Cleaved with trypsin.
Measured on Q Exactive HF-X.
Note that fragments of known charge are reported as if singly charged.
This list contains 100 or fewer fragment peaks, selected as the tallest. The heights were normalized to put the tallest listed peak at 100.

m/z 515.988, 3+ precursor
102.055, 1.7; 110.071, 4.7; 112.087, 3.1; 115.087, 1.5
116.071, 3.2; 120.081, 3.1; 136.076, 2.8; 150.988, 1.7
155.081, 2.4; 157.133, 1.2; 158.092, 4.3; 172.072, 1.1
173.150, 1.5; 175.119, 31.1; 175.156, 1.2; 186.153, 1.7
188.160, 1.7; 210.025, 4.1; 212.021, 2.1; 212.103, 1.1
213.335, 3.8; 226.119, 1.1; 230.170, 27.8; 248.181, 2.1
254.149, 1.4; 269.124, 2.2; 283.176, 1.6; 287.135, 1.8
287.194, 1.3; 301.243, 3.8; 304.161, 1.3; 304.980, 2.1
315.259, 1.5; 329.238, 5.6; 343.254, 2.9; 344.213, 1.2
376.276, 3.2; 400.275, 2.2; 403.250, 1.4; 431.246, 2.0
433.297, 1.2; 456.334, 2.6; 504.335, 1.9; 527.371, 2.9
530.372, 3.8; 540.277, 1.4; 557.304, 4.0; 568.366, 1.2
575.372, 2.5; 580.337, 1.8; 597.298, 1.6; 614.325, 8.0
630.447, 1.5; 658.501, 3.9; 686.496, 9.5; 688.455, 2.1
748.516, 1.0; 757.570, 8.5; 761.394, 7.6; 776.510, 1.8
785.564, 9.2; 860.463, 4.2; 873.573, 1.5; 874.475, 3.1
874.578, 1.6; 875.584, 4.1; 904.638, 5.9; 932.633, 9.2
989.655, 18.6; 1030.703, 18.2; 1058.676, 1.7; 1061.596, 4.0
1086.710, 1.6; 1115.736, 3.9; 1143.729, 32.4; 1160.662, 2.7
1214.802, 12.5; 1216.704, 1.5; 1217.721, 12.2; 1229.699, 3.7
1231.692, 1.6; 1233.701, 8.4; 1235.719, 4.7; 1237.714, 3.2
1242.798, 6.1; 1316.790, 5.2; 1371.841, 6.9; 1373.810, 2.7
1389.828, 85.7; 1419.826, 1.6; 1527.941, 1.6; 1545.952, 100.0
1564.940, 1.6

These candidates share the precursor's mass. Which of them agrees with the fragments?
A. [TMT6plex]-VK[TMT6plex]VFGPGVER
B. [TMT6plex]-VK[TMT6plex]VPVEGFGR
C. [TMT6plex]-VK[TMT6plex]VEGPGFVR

Option A. Matched ions (b and y): 16 for A, 8 for B and 8 for C.

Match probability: 99%
Fragment assignments: precursor at 1545.95, b7 at 1143.73, y1 at 175.12, whole tag at 230.17, b5 at 989.66, a8 at 1214.80, y9 at 1217.72, b2 at 686.50, b4 at 932.63, b3 at 785.56, a3 at 757.57, y6 at 614.33, y7 at 761.39, b9 at 1371.84, b8 at 1242.80, a4 at 904.64, b1 at 329.24, y1-NH3 at 158.09, y8 at 860.46, y5 at 557.30, a2 at 658.50, a7 at 1115.74, a1 at 301.24, F immonium at 120.08, R-NH3 immonium at 112.09, y2-NH3 at 287.14, E immonium at 102.06, y6-NH3 at 597.30, b6 at 1086.71, y5-NH3 at 540.28, int PGV at 254.15, y2 at 304.16, int GPG at 212.10